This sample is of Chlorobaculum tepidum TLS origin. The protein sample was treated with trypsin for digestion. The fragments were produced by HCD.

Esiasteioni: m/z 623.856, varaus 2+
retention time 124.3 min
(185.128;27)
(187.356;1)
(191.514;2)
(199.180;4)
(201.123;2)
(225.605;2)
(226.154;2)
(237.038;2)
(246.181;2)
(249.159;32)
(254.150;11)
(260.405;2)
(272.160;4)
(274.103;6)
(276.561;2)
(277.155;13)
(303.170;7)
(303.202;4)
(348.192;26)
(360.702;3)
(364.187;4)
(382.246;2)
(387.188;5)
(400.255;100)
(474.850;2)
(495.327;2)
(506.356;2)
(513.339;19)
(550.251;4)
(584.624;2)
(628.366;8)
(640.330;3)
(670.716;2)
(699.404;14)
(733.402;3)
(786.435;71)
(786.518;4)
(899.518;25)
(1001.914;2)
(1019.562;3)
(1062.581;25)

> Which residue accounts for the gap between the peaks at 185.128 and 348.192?
The step is 163.064; tyrosine (Y) has residue mass 163.063 and matches it.

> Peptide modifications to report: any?
No, nothing to report.

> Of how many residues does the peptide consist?
12 amino acid residues.

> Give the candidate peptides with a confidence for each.
AIYLSADIPGVK
Confidence: high, 99%

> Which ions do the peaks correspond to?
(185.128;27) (b2)
(187.356;1) (?)
(191.514;2) (?)
(199.180;4) (?)
(201.123;2) (internal-LS)
(225.605;2) (?)
(226.154;2) (?)
(237.038;2) (?)
(246.181;2) (y2)
(249.159;32) (internal-IY-CO)
(254.150;11) (internal-PGV)
(260.405;2) (?)
(272.160;4) (internal-LSA)
(274.103;6) (internal-SAD)
(276.561;2) (?)
(277.155;13) (internal-IY)
(303.170;7) (?)
(303.202;4) (y3)
(348.192;26) (b3)
(360.702;3) (?)
(364.187;4) (internal-YLS)
(382.246;2) (y4-H2O)
(387.188;5) (internal-LSAD)
(400.255;100) (y4)
(474.850;2) (?)
(495.327;2) (?)
(506.356;2) (?)
(513.339;19) (y5)
(550.251;4) (?)
(584.624;2) (?)
(628.366;8) (y6)
(640.330;3) (?)
(670.716;2) (?)
(699.404;14) (y7)
(733.402;3) (?)
(786.435;71) (y8)
(786.518;4) (?)
(899.518;25) (y9)
(1001.914;2) (?)
(1019.562;3) (?)
(1062.581;25) (y10)

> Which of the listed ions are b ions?
b2 and b3.

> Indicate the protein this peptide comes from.
Heat shock protein, Hsp20 family (CT1970, Q8KB28), residues 47 to 58.